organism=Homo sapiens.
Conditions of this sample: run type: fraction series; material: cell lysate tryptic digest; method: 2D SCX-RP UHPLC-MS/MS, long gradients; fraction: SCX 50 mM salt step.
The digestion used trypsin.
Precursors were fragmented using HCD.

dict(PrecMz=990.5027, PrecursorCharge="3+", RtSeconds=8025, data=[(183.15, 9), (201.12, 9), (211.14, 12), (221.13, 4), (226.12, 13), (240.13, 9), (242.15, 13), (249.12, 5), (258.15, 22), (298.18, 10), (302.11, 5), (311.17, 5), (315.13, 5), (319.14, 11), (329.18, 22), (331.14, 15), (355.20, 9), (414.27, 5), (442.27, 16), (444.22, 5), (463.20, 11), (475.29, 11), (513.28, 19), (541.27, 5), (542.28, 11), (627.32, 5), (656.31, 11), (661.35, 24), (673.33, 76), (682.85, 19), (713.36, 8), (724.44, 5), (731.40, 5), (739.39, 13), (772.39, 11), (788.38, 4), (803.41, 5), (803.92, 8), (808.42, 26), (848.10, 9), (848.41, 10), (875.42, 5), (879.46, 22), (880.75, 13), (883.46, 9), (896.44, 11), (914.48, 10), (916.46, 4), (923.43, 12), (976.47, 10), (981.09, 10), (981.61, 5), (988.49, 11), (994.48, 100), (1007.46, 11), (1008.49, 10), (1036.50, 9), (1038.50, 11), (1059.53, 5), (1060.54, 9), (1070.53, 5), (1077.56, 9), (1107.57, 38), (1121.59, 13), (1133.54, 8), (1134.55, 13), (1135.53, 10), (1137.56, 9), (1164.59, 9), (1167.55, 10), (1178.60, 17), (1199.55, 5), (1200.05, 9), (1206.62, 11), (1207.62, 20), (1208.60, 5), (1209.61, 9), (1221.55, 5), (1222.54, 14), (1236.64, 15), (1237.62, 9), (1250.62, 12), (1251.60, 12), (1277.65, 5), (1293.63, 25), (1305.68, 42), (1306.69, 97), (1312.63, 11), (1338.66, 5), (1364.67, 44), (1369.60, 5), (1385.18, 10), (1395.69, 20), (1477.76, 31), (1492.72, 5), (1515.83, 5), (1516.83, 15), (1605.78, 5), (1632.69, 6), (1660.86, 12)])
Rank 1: SGLAIVSQHDLDQLQADAIN(deam)AFGESLQK
Chance of being right: 0.99
Theoretical neutral mass: 2968.4778 Da
Precursor mass error: +2.9 ppm
Bonds covered: 17 of 27
Source protein: Nuclear pore complex protein Nup205 (NUP205, Q92621)
Residues: 1950-1977
Taxon: Homo sapiens
Order not fixed by the main ion series: S1-L3, V6-D10, G23-E24, S25-K28
Annotated peaks:
994.48 → y9
1364.67 → b13
1107.57 → y10
1477.76 → b14
808.42 → y7
1293.63 → y12
661.35 → y6
258.15 → b3
879.46 → y8
329.18 → b4
682.85 → b13(2+)
1178.60 → y11
442.27 → b5
1236.64 → b12
739.39 → b14(2+)
242.15 → GLA internal
1121.59 → b11
896.44 → b17(2+)
475.29 → y4
1312.63 → y24-17(2+)
988.49 → b19(2+)
976.47 → y9-18
1008.49 → b10
240.13 → b3-18
803.92 → b15(2+) iso1
414.27 → a5
1492.72 → y14
803.41 → b15(2+)
311.17 → b4-18
315.13 → QAD internal